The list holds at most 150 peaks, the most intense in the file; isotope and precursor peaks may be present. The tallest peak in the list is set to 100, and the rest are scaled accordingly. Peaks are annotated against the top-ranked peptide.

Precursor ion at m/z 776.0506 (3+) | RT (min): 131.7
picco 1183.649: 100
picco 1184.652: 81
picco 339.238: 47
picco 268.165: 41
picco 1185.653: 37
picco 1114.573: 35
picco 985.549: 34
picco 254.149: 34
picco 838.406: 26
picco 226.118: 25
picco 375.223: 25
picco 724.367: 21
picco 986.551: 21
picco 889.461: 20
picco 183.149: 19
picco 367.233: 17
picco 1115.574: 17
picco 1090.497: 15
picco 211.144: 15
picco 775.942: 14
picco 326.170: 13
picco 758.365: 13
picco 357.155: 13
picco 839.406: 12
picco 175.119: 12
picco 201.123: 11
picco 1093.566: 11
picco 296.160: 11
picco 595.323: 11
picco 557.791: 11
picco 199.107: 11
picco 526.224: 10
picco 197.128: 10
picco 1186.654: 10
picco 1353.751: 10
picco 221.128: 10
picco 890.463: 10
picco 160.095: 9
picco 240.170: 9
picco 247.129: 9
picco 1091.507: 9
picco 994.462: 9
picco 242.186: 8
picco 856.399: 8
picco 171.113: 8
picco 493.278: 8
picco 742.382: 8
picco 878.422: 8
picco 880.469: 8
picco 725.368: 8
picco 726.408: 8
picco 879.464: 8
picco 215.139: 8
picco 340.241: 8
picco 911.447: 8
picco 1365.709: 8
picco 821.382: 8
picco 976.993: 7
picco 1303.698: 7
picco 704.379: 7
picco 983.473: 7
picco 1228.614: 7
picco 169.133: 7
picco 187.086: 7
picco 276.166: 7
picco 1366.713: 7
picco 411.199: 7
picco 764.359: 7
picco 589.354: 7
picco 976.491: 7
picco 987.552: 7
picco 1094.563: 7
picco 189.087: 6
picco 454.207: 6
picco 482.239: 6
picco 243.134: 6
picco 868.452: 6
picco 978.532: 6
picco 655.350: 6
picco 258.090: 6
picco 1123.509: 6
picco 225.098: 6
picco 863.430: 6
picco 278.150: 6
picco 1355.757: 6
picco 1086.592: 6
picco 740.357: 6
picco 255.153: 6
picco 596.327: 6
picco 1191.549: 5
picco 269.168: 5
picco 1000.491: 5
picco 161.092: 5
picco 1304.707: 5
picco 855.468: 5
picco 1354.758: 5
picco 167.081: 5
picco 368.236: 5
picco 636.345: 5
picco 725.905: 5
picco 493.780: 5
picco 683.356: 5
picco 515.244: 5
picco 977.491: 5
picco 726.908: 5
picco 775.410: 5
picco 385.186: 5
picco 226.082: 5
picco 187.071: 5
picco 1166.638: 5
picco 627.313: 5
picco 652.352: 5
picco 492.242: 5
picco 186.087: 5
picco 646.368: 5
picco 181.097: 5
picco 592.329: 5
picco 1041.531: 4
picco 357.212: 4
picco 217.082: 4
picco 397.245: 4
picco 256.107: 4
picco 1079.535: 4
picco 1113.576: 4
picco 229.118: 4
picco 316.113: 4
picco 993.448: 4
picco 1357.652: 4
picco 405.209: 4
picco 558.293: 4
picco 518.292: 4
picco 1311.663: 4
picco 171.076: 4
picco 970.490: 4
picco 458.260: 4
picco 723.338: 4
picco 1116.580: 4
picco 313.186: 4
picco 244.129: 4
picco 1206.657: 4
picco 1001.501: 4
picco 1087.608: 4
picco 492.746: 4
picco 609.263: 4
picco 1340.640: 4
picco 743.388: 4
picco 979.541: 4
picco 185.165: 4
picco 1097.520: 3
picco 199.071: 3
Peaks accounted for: 247.129 (y2), 375.223 (y3), 589.354 (y5), 704.379 (y6), 889.461 (y8), 1114.573 (y10), 557.791 (y10++), 1228.614 (y11), 1357.652 (y12), 976.491 (y17++), 189.087 (b2), 856.399 (b7), 229.118 (y2-H2O), 357.212 (y3-H2O), 1000.491 (y9-NH3), 1340.640 (y12-NH3), 171.076 (b2-H2O), 357.155 (b3-H2O), 454.207 (b4-H2O), 161.092 (a2), 558.293 (y10++ iso1), 890.463 (y8 iso1), 976.993 (y17++ iso1), 977.491 (y17++ iso2), 1001.501 (y9-NH3 iso1), 1115.574 (y10 iso1), 1116.580 (y10 iso2)
Candidate: TSWPPTWLENPQGQDTLKDI
Estimated confidence: almost certain
Theoretical neutral mass: 2325.1277 Da; Precursor error: +1.0 ppm; Matched intensity: 16%; Bonds covered: 11 of 19; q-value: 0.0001; Measured neutral mass: 2325.130 Da

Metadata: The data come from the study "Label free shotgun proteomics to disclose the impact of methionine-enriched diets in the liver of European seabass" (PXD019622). Sample organism: Dicentrarchus labrax. Sample details: material: liver; time: 85 days of feeding. Digestion protease: trypsin. The spectra were recorded on Q Exactive.